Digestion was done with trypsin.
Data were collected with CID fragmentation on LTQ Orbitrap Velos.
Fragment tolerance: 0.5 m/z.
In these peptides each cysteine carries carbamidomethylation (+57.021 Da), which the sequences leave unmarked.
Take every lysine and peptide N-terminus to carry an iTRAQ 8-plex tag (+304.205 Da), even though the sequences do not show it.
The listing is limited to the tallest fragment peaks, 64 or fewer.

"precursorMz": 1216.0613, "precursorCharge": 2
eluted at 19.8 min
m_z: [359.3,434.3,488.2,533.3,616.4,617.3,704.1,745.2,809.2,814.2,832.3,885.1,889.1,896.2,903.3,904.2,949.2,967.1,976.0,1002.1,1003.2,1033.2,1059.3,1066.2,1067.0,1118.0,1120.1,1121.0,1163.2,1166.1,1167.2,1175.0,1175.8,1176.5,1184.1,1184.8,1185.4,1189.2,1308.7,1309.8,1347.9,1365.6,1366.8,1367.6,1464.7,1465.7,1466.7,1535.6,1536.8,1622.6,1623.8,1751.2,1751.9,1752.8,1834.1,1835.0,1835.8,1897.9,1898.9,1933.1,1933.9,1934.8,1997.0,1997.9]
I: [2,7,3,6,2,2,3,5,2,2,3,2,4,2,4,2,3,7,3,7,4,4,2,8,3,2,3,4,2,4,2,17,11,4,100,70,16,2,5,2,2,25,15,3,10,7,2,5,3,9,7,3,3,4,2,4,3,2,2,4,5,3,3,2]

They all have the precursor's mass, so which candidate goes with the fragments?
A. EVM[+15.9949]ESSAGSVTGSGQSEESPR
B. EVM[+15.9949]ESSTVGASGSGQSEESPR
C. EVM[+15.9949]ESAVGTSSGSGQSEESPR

C; EVM[+15.9949]ESAVGTSSGSGQSEESPR. The b and y ions that match come to 17 for A, 19 for B and 23 for C.

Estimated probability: 99%
Fragment annotation:
359.3 y3
434.3 b1
488.2 y4
533.3 b2
704.1 y6
814.2 y7-H2O
832.3 y7
896.2 b5
1365.6 y14
1366.8 y14 isotope
1464.7 y15
1465.7 y15 isotope
1535.6 y16
1536.8 y16 isotope
1622.6 y17
1623.8 y17 isotope
1751.9 y18
1752.8 y18 isotope